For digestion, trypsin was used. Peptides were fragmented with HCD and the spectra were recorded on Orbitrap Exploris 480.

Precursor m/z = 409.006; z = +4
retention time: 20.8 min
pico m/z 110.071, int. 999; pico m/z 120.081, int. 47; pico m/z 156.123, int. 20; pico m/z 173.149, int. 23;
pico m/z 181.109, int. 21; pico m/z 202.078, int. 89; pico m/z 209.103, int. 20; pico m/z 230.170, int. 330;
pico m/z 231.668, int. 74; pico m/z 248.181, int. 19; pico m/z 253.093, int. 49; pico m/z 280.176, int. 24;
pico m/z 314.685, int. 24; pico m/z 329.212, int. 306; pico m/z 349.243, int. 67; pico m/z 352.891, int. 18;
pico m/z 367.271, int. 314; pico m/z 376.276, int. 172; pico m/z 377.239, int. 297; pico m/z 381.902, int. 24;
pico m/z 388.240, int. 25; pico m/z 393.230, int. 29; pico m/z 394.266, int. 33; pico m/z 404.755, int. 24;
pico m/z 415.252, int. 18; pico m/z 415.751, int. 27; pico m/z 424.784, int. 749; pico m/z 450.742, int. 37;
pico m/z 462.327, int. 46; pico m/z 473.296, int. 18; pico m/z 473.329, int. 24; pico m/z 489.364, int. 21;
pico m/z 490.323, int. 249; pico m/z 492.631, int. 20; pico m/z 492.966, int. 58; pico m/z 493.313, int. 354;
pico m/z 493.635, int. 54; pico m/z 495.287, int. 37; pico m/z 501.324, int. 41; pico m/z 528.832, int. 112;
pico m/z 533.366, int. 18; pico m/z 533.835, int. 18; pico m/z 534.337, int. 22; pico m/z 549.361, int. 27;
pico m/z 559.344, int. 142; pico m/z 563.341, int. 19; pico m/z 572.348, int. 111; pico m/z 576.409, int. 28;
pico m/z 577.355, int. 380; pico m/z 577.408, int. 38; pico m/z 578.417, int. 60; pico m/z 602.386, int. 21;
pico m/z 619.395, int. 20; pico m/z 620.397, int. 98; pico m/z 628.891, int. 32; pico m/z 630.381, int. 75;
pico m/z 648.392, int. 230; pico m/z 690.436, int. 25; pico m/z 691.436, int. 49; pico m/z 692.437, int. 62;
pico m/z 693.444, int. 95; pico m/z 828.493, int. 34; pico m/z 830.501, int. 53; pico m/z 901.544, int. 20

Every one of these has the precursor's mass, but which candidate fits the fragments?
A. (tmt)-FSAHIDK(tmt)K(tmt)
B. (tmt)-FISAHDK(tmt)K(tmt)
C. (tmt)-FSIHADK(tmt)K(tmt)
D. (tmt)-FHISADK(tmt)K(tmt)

B fits best. Ion types: b and y; matched: 7 for A, 16 for B, 10 for C and 7 for D.

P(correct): 0.99
Ions assigned:
| m/z | ion |
|---|---|
| 110.071 | immonium H |
| 424.784 | y3^2 |
| 577.355 | b3 |
| 493.313 | y4^2 |
| 230.170 | tag ion |
| 367.271 | y2^2 |
| 329.212 | y4^3 |
| 377.239 | b1 |
| 490.323 | b2 |
| 648.392 | b4 |
| 376.276 | y1 |
| 559.344 | b3-H2O |
| 528.832 | y5^2 |
| 572.348 | y6^2 |
| 620.397 | a4 |
| 630.381 | b4-H2O |
| 349.243 | a1 |
| 253.093 | int. HD |
| 120.081 | immonium F |
| 462.327 | a2 |
| 450.742 | b6^2 |
| 628.891 | y7^2 |
| 393.230 | b5^2 |
| 549.361 | a3 |
| 381.902 | y6^3 |
| 181.109 | int. AH-CO |
| 209.103 | int. AH |
| 563.341 | y6-H2O^2 |
| 352.891 | y5^3 |